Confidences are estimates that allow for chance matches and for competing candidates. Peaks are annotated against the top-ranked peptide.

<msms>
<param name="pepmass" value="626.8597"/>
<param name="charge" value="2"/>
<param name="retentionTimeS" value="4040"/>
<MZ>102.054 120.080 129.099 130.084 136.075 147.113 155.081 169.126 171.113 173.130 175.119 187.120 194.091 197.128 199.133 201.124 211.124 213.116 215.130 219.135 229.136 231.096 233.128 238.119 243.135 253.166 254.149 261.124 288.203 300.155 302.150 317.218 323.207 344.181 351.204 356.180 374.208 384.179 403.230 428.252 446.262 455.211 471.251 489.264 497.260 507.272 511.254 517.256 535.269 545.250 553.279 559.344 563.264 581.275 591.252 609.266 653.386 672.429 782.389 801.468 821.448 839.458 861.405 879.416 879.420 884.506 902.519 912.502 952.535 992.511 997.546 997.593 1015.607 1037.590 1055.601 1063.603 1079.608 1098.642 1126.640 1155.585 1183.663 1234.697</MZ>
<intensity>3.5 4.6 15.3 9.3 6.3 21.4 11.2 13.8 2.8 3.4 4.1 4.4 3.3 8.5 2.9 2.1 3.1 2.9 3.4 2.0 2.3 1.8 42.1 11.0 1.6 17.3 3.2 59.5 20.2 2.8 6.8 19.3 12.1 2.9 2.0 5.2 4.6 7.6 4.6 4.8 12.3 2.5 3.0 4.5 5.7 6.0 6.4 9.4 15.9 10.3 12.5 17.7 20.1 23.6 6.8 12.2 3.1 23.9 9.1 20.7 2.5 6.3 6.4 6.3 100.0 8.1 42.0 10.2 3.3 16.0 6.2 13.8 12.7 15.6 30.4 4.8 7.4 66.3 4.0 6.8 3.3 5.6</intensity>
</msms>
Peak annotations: 1098.642 y10; 902.519 y8; 672.429 y6; 147.113 y1; 801.468 y7; 317.218 y3; 559.344 y5; 997.593 y9-H2O; 1015.607 y9; 446.262 y4; 323.207 a4; 155.081 b2; 238.119 b3; 130.084 y1-NH3; 884.506 y8-H2O; 428.252 y4-H2O; 102.054 E immonium; 344.181 internal-LTE; 300.155 internal-LEG; 351.204 b4
Sequence: GPT(-18.01)LTEILEGLK [0.45]; GPT(-18.01)LTELLEGLK [0.45]
Measured neutral mass: 1251.705 Da

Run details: Peptides were produced with trypsin as the protease.